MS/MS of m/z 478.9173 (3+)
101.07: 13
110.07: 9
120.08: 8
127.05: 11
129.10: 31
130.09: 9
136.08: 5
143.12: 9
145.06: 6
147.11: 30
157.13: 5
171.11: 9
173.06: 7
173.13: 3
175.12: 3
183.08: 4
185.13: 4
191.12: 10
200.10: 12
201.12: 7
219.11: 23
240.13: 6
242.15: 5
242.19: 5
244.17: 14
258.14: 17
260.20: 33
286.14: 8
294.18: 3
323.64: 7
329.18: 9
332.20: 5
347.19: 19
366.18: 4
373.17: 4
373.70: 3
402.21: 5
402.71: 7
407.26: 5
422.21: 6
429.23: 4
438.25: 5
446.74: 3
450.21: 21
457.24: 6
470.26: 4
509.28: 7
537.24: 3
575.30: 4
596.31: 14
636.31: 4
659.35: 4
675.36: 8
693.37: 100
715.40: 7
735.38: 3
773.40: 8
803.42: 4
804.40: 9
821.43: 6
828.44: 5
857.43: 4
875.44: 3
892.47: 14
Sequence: GDLSGIAQPSAGHPK
Assignment confidence: 99%
Modified residues: none | Formula: C61H99N19O21 | Theoretical neutral mass: 1433.7263 Da | Mass error: +2.6 ppm | Matched intensity: 71% | Source protein: Helicase HerA-like C-terminal domain-containing protein (Celly_2192, F0RF38) | Position in protein: 85-99 | Neutral mass: 1433.730 Da | Order not shown by the fragments: G1-D2, G5-I6
Peak annotations:
* 693.37 = y7
* 129.10 = y1-H2O
* 147.11 = y1
* 450.21 = internal-PSAGH
* 347.19 = y7++
* 258.14 = a3
* 596.31 = y6
* 244.17 = y2
* 892.47 = y9
* 101.07 = immonium Q
* 200.10 = internal-AQ
* 191.12 = y3++
* 171.11 = internal-GI
* 130.09 = y1-NH3
* 110.07 = immonium H
* 804.40 = y8-NH3
* 329.18 = internal-SGIA
* 143.12 = internal-GI-CO
* 286.14 = b3
* 675.36 = y7-H2O
* 509.28 = y5
* 402.71 = y8-NH3++
* 201.12 = internal-LS
* 173.06 = b2
* 145.06 = a2
* 821.43 = y8
* 402.21 = y8-H2O++
* 438.25 = y4
* 157.13 = internal-IA-CO
* 242.15 = internal-GIA
* 575.30 = y12++
* 803.42 = y8-H2O
* 373.17 = b4
* 185.13 = internal-IA
* 636.31 = b14-NH3++
* 875.44 = y9-NH3
* 446.74 = y9++
* 173.13 = internal-LS-CO

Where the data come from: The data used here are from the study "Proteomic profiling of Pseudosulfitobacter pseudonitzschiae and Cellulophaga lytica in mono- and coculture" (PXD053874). The study covers Cellulophaga lytica and Pseudosulfitobacter pseudonitzschiae. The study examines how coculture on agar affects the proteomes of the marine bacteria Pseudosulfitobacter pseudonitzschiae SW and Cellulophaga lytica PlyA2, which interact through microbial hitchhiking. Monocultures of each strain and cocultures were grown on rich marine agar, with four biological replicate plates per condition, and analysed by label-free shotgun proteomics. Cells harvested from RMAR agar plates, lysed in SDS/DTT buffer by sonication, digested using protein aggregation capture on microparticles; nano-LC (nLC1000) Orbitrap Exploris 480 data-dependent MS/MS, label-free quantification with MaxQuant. Sample conditions: material: cells from agar colonies; medium: RMAR agar (1.2% agar). Proteolysis: trypsin. These are HCD spectra acquired on Orbitrap Exploris 480.